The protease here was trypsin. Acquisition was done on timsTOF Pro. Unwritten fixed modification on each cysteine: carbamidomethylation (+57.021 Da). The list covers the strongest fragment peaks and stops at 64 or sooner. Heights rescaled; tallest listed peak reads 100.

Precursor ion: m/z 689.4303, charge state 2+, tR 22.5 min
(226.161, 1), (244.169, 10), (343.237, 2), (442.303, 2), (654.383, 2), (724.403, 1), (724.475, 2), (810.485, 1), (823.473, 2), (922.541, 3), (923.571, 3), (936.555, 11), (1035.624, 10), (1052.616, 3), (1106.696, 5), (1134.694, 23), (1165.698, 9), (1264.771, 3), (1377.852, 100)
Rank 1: IVIELRPDVVPK
Confidence: 0.99
Close rivals: none in contention
Modifications: none
Monoisotopic mass: 1376.8391 Da
Precursor error: +5.0 ppm
Matched intensity: 96%
Bond coverage: 9 of 11
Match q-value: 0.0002
Measured neutral mass: 1376.846 Da
Residues the ladder does not order: P7-D8, P11-K12
Ion assignments:
(226.161, 1) (unknown), (244.169, 10) (y2), (343.237, 2) (y3), (442.303, 2) (y4), (654.383, 2) (y6), (724.403, 1) (unknown), (724.475, 2) (b6), (810.485, 1) (y7), (823.473, 2) (unknown), (922.541, 3) (unknown), (923.571, 3) (y8), (936.555, 11) (b8), (1035.624, 10) (b9), (1052.616, 3) (y9), (1106.696, 5) (a10), (1134.694, 23) (b10), (1165.698, 9) (y10), (1264.771, 3) (y11), (1377.852, 100) (precursor)